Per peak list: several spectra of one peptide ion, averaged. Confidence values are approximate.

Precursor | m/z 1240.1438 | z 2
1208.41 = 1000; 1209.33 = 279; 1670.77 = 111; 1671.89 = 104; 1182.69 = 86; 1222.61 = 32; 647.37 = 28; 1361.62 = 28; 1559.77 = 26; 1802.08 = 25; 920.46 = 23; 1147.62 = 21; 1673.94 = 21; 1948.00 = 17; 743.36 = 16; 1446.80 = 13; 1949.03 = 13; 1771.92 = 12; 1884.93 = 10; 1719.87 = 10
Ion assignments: {"y7": 920.46, "y9": 1147.62, "y11": 1361.62, "y16": 1948.00, "b10": 1446.80, "b11": 1559.77, "b13": 1802.08, "y16 isotope": 1949.03}
Best hit: (+304.21)-NLNVPFEDVNILENEM(+15.99)LR
Conf.: 90%
Mods: an iTRAQ 8-plex tag on the N-terminus and oxidation on M16
Formula: C101[13C]7H175N28[15N]O35S
Protein: Monothiol glutaredoxin-S14, chloroplastic (GRXS14, Q84Y95)
Location: 109-126
Residues whose order the peaks leave open: N1-L2, N3-E7, D8-V9, L12-E13, N14-R18

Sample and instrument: The sample material stems from Arabidopsis thaliana. Dissociation method: CID. Fragment m/z values are accurate only to about 0.5.